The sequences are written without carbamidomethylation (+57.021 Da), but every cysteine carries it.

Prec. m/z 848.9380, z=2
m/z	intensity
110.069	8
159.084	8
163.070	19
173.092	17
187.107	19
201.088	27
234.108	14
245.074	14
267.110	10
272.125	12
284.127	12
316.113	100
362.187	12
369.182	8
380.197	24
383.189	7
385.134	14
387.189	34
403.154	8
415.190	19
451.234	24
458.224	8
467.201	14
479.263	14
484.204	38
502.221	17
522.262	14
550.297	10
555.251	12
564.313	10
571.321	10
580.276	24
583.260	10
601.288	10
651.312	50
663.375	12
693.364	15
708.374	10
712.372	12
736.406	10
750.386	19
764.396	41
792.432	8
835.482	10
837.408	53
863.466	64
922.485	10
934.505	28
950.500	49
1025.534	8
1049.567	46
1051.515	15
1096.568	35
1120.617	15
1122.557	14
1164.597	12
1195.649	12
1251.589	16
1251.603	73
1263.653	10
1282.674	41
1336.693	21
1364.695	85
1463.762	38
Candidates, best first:
1. AEDVSVAEAIHEIVASG	99%
Modified residues: none
Theoretical neutral mass: 1695.8315 Da
Precursor mass error: +17.6 ppm
Matched intensity: 47%
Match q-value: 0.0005
Protein's organism: Arabidopsis thaliana
Neutral mass: 1695.861 Da
Stretches of unproven order: A1-E2, E8-I10, S16-G17
What each peak is: immonium H = 110.07, y2 = 163.07, a2 = 173.09, b2 = 201.09, y3 = 234.11, int(AEA) = 272.13, b3 = 316.11, int(IHE-H2O) = 362.19, int(IHE) = 380.20, a4 = 387.19, b4 = 415.19, int(EAIH) = 451.23, int(HEIV) = 479.26, b5-H2O = 484.20, b5 = 502.22, b6 = 601.29, y7 = 712.37, y10 = 1025.53, y11 = 1096.57, b11 = 1122.56, y12 = 1195.65, b12 = 1251.59, y13 = 1282.67, a13 = 1336.69, b13 = 1364.70, b14 = 1463.76

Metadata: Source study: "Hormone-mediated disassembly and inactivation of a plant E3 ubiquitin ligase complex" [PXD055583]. The material is from Arabidopsis thaliana. Samples loaded on concentrator gel, in-gel trypsin digestion (Bruker Proteineer); nanoLC on BEH C18 column, 150 min gradient; TripleTOF 5600, positive ESI, information-dependent acquisition. The protease here was trypsin. MS used: TripleTOF 5600.